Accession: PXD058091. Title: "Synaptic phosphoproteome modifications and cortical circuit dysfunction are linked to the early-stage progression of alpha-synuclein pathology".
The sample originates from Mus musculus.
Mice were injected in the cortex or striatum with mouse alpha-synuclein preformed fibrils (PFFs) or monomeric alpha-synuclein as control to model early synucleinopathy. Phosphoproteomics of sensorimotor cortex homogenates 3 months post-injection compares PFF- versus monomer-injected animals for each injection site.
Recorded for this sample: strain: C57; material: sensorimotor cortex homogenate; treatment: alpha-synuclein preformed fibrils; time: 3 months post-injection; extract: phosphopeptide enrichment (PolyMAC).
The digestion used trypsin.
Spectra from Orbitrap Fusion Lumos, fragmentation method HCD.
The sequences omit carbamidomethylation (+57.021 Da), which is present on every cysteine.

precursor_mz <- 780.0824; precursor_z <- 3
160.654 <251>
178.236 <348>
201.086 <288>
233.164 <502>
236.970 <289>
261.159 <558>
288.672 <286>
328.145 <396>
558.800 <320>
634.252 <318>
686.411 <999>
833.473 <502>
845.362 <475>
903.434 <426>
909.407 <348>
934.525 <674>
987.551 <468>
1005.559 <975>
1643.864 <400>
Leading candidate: FLLSGCAATVAELATFPLDLTK
Estimated probability: 60%
Observed mass: 2337.225 Da
Fragment annotation: internal-AE (201.09), a2 (233.16), b2 (261.16), y6 (686.41), y7 (833.47), b9-H2O (903.43), y8 (934.53), y9-H2O (987.55), y9 (1005.56), y16-NH3 (1643.86)